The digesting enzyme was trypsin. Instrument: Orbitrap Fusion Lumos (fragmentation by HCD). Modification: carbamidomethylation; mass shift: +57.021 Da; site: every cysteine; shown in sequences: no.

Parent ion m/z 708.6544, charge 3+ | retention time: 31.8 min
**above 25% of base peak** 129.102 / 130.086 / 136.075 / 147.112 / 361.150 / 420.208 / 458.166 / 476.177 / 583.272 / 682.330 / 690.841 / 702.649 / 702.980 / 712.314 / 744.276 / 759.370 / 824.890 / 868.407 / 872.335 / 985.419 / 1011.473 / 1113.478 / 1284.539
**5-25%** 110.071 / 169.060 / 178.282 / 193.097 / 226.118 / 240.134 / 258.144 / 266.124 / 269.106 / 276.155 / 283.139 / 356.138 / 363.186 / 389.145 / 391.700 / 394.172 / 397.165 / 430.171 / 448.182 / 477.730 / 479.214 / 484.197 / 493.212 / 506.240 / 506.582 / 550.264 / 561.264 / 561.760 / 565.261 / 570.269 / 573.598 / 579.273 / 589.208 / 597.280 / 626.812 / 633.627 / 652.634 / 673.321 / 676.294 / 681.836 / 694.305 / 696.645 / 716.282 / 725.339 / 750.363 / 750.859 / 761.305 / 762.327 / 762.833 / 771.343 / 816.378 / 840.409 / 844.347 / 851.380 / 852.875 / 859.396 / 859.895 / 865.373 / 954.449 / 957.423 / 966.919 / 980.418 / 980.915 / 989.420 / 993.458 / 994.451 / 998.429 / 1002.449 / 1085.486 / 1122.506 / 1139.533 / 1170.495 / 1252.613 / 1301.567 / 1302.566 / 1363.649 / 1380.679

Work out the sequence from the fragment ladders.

The neutral mass of the precursor (m/z 708.6544, 3+) is 2122.941 Da.

y ladder as read from the C-terminus, with water plus a proton (19.018) as the base:
y1 147.112: +128.094 = K
y2 276.155: +129.043 = E
y3 363.186: +87.031 = S
y4 420.208: +57.022 = G
y5 583.272: +163.064 = Y
y6 712.314: +129.042 = E
y7 840.409: +128.095 = K
y8 954.449: +114.040 = N
y9 1011.473: +57.024 = G
y10 1139.533: +128.060 = Q
y11 1252.613: +113.080 = L/I
y12 1380.679: +128.066 = Q
Going from the last y ion to the whole peptide (MH+): 743.27 = an unassigned stretch

We read the b series from the N-terminus, starting from a proton (1.007):
b ion 169.060: +168.053 = an unassigned stretch
b ion 389.145: +220.085 = a gap that could be G + Y
b ion 476.177: +87.032 = S
b ion 744.276: +268.099 = a gap that could be H + M
b ion 872.335: +128.059 = Q
b ion 985.419: +113.084 = L/I
b ion 1113.478: +128.059 = Q
b ion 1170.495: +57.017 = G
b ion 1284.539: +114.044 = N

Putting the steps together: [gap 168.053][gap 220.085]S[gap 268.099]QLQGNKEYGSEK. This is not a full sequence. Any L could be I.

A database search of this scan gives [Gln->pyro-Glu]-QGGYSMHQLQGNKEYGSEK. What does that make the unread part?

[Gln->pyro-Glu]-QG accounts for the 168.053 gap (calc. 168.053).
GY accounts for the 220.085 gap (calc. 220.085).
MH accounts for the 268.099 gap (calc. 268.099).
Peptide mass: 2122.938 Da (calculated).

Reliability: almost certain, 99%
Peak labels:
ion	m/z
imm H	110.071
y1-H2O	129.102
y1-NH3	130.086
imm Y	136.075
y1	147.112
b2	169.060
y2-H2O	258.144
HQ internal	266.124
MH internal	269.106
y2	276.155
SMH internal	356.138
a4	361.150
y3	363.186
b4	389.145
MHQ internal	397.165
y4	420.208
a5	448.182
b5-H2O	458.166
b5	476.177
y8²⁺	477.730
SMHQ internal	484.197
b9²⁺	493.212
y9²⁺	506.240
y10-H2O²⁺	561.264
y10-NH3²⁺	561.760
y5-H2O	565.261
y10²⁺	570.269
y5	583.272
b6-H2O	589.208
y11²⁺	626.812
y16³⁺	633.627
y17³⁺	652.634
y12-H2O²⁺	681.836
y12-NH3²⁺	682.330
y12²⁺	690.841
y6-H2O	694.305
precursor-H2O³⁺	702.649
precursor-NH3³⁺	702.980
y6	712.314
a7	716.282
b7	744.276
y13-H2O²⁺	750.363
y13-NH3²⁺	750.859
y13²⁺	759.370
b14-NH3²⁺	762.833
b14²⁺	771.343
y14-NH3²⁺	816.378
y14²⁺	824.890
y7	840.409
b15²⁺	852.875
y15-H2O²⁺	859.396
y15-NH3²⁺	859.895
y15²⁺	868.407
b8	872.335
y8	954.449
a9	957.423
b18-H2O²⁺	980.418
b18-NH3²⁺	980.915
b9	985.419
b18²⁺	989.420
y9-H2O	993.458
y9-NH3	994.451
y9	1011.473
a10	1085.486
b10	1113.478
y10-NH3	1122.506
y10	1139.533
b11	1170.495
y11	1252.613
b12	1284.539
y12-NH3	1363.649
y12	1380.679